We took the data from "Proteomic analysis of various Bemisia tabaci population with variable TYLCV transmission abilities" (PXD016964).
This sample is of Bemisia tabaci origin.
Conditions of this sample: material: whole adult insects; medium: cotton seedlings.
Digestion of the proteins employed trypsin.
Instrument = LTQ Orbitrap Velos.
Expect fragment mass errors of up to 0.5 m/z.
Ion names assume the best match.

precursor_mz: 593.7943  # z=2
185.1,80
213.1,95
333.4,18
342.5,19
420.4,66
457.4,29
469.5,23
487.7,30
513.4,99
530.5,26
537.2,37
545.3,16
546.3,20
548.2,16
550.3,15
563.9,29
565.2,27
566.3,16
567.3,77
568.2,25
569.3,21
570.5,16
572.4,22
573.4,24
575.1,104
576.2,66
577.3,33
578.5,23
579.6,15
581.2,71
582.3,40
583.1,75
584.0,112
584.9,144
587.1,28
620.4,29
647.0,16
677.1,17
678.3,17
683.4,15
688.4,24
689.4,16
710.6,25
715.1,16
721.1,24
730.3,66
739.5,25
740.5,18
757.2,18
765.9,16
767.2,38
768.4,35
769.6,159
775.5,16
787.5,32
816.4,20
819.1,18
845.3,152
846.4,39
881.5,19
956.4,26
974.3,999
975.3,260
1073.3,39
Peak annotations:
- y7+, 974.3
- y7+ M+1, 975.3
- y6+, 845.3
- p-H2O++, 584.9
- b2+, 213.1
- a2+, 185.1
- y4+, 567.3
- y5+, 730.3
- y6+ M+1, 846.4
- b6+, 767.2
- y8++, 537.2
- y7++, 487.7
- y7-H2O+, 956.4
- y4+ M+1, 568.2
Candidate: LVEDYFSWK (prob. 0.99)
Modifications: none | Precursor mass error: +2.9 ppm | Bonds covered: 6 of 8 | Species: Bemisia tabaci | Precursor neutral mass: 1185.574 Da | Order not fixed by the main ion series: S7-K9